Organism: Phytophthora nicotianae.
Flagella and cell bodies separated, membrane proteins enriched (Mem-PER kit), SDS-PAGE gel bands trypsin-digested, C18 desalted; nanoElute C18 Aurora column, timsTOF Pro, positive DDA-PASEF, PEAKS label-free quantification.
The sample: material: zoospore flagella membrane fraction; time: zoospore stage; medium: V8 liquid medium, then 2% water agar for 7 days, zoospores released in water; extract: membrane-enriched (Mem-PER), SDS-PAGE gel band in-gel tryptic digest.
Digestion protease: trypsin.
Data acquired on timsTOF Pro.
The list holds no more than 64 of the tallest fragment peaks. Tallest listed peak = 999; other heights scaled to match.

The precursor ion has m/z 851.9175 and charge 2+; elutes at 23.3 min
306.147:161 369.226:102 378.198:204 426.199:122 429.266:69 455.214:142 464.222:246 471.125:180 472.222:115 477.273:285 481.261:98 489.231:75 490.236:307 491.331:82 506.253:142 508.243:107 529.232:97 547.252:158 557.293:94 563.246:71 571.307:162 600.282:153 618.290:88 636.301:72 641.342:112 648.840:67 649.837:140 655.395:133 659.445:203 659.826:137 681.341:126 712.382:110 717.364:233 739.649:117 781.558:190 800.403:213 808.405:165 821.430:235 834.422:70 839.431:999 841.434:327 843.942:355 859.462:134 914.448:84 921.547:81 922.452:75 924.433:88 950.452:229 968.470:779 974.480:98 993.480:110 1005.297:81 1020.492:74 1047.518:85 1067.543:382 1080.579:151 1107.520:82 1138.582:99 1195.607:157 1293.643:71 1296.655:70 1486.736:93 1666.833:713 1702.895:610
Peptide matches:
* AFSTTGAVEGAAYVSSGK	99%
Precursor mass error: -0.3 ppm; Explained intensity: 41%; Bond coverage: 9 of 17; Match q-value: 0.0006; Residues the ladder does not order: A1-S3, G10-Y13, S15-K18
Annotation: {"b3": 306.147, "y4": 378.198, "y5": 477.273, "b5-H2O": 490.236, "b5": 508.243, "b6-H2O": 547.252, "b7-H2O": 618.290, "b7": 636.301, "y14++": 648.840, "b8-H2O": 717.364, "y9-H2O": 821.430, "y9": 839.431, "y10-H2O": 950.452, "y10": 968.470, "b11-H2O": 974.480, "y11": 1067.543, "y12": 1138.582, "y13": 1195.607, "y14": 1296.655}